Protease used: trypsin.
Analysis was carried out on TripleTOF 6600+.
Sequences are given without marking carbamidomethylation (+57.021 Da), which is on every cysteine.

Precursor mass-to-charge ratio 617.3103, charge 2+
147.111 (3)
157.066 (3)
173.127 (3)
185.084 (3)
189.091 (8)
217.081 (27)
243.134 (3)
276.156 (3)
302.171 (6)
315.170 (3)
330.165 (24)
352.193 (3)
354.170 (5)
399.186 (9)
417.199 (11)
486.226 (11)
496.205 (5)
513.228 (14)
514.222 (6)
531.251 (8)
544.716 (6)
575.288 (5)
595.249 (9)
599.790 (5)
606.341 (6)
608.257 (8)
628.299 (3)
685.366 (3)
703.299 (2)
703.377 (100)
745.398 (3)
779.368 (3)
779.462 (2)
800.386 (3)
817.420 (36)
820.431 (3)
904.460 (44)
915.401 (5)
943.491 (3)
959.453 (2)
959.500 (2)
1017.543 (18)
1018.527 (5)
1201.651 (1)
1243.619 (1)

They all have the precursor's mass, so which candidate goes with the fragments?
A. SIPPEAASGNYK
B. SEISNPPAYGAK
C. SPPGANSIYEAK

SEISNPPAYGAK, option B. Matches among the b and y ions: 1 for A, 12 for B and 1 for C.

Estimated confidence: 0.99
Fragment assignments: 147.11 y1+, 217.08 b2+, 243.13 internal EI, 302.17 a3+, 330.17 b3+, 352.19 y7++, 399.19 b4-H2O+, 417.20 b4+, 513.23 b5-H2O+, 514.22 b5-NH3+, 531.25 b5+, 628.30 b6+, 703.38 y7+, 779.37 b8-NH3+, 800.39 y8-NH3+, 817.42 y8+, 904.46 y9+, 959.45 b9+, 1017.54 y10+